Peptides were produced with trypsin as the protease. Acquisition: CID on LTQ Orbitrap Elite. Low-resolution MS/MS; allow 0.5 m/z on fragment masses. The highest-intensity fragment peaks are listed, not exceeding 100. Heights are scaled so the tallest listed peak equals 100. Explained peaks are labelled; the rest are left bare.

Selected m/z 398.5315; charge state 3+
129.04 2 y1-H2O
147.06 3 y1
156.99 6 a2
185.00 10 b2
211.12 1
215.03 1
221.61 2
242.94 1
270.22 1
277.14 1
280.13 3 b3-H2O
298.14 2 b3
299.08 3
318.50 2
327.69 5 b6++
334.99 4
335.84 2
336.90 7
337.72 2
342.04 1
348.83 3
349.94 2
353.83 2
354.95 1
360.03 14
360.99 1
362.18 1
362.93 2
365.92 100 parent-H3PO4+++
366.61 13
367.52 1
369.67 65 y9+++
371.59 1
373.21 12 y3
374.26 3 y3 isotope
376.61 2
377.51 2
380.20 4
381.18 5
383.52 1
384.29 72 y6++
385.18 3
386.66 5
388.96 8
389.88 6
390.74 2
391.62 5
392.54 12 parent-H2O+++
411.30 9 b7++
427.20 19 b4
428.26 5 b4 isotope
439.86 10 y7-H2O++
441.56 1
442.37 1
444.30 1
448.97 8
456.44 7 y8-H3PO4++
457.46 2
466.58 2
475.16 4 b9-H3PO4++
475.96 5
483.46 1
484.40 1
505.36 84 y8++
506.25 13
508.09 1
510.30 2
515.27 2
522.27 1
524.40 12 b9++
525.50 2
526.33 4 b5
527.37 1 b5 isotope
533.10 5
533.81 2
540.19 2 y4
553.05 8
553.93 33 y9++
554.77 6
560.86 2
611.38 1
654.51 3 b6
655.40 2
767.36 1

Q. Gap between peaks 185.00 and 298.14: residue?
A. The spacing of 113.14 matches leucine or isoleucine (L/I), whose residue mass is 113.08.

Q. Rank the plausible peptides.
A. SPIEVKS(+79.97)PEK
Probability correct: 99%

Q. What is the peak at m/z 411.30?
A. The peak at m/z 411.30 is the ion b7++, which here means the first 7 residues (SPIEVKS), charge 2+.

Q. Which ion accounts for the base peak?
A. Ion: parent-H3PO4+++. m/z: 365.92. Corresponds to the whole peptide after loss of phosphoric acid.

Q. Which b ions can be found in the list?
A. b2, b3, b4, b5, b6, b7 and b9.